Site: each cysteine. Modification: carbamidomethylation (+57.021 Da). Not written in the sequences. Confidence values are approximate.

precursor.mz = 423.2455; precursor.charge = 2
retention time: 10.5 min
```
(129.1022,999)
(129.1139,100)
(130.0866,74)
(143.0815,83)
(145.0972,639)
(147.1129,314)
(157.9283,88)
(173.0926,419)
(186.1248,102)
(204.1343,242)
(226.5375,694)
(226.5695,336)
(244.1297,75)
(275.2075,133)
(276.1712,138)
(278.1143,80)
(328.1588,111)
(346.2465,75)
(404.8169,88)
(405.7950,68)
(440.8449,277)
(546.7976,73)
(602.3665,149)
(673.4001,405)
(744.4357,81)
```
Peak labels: 147.11: y1, 275.21: y2, 346.25: y3, 602.37: y6, 673.40: y7, 744.44: y8, 173.09: b2, 244.13: b3, 129.10: y1-H2O, 130.09: y1-NH3, 145.10: a2, 143.08: internal AA
ID: TAAANAAKK (near certain, 99%)
PTMs: none; Formula: C35H64N12O12; Intensity explained: 59%; Bonds covered: 6 of 8; Observed mass: 844.476 Da; Residues whose order the peaks leave open: A4-A6

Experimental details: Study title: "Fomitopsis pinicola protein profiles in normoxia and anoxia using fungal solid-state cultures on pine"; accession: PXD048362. Material from Fomitopsis pinicola was analysed. Proteolytic enzyme: trypsin. Spectra from Orbitrap Exploris 480.